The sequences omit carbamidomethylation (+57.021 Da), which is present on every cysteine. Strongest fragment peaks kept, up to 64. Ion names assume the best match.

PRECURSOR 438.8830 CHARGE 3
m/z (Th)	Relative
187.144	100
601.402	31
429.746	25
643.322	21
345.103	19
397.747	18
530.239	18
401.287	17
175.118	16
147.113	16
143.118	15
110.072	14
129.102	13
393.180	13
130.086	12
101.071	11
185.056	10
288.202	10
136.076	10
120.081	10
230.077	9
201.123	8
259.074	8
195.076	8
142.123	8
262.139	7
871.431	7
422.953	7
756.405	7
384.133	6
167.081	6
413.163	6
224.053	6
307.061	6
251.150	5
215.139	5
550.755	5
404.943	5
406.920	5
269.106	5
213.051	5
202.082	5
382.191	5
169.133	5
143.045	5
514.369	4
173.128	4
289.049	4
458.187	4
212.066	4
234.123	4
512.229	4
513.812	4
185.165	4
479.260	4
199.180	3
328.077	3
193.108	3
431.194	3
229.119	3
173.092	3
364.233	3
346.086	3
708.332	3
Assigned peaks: {"y1 +K": 147.113, "y2 +D": 262.139, "y3 +M": 393.180, "y4 +H": 530.239, "y5 +L": 643.322, "y6 +I": 756.405, "y7 +D": 871.431, "y9^2+ +DN": 550.755, "b2 +TI": 215.139, "y1-18": 129.102, "y1-17": 130.086, "y4-18": 512.229, "a2": 187.144, "internal DND": 345.103, "internal ILH": 364.233, "internal LHM": 382.191, "internal HMD": 384.133, "internal IDND": 458.187, "internal DILH": 479.260, "Imm-H": 110.072}
Candidate sequences: {"TIDNDILHMDK": "very high, 99%"}
Elemental formula: C55H91N15O20S
Monoisotopic mass: 1313.6286 Da
Bond coverage: 8 of 10
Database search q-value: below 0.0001
Order not fixed by the main ion series: T1-I2, D3-N4

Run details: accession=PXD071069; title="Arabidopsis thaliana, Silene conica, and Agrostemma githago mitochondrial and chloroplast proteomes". The proteins had been digested by trypsin. Precursors were fragmented using HCD; instrument: Q Exactive HF.